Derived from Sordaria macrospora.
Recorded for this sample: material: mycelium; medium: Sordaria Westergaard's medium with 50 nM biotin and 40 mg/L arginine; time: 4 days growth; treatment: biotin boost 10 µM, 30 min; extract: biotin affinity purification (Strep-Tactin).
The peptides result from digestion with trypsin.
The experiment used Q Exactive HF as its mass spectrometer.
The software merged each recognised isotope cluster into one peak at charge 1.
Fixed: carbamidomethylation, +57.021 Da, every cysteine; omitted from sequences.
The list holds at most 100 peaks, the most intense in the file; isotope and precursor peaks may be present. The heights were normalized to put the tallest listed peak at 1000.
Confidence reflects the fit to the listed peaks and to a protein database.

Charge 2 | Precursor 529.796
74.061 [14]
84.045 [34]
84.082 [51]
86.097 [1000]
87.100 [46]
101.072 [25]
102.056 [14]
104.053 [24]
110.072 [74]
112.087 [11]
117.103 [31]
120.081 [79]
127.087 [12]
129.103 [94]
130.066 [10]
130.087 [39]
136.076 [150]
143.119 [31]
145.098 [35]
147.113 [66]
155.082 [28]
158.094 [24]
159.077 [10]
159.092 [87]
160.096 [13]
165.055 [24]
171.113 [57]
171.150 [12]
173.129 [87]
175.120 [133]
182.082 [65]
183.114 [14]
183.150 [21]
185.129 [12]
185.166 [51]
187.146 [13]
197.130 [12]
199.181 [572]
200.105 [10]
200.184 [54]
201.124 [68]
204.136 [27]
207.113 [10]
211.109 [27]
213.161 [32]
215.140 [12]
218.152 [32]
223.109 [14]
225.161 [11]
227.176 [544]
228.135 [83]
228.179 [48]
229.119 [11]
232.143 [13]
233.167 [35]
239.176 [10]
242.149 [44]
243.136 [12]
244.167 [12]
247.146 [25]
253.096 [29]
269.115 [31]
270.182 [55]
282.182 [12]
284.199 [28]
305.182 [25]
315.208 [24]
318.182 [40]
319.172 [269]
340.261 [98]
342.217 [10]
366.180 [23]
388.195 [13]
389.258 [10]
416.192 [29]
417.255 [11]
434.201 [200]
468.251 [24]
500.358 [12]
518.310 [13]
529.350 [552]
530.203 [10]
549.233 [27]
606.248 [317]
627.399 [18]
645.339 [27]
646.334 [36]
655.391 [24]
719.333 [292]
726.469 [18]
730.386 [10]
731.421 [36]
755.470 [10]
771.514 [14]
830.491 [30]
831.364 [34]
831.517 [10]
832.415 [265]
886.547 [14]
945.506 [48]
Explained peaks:
86.097: L/I immonium
87.100: L/I immonium M+1
112.087: R-NH3 immonium
143.119: internal-LG-CO
158.094: y1-NH3
171.113: internal-LG
175.120: y1
199.181: a2
200.184: a2 M+1
227.176: b2
228.179: b2 M+1
284.199: internal-ILG
319.172: y3
340.261: b3
416.192: y4-H2O
434.201: y4
549.233: y5
606.248: y6
719.333: y7
832.415: y8
945.506: y9
Top hit: ILILGDN(+0.98)GSR
Confidence: 99%
Modified residues: deamidation on N7 | Formula: C45H79N13O16 | Theoretical neutral mass: 1057.5768 Da | Matched intensity: 59% | Measured neutral mass: 1057.577 Da | Residues whose order the peaks leave open: G8-S9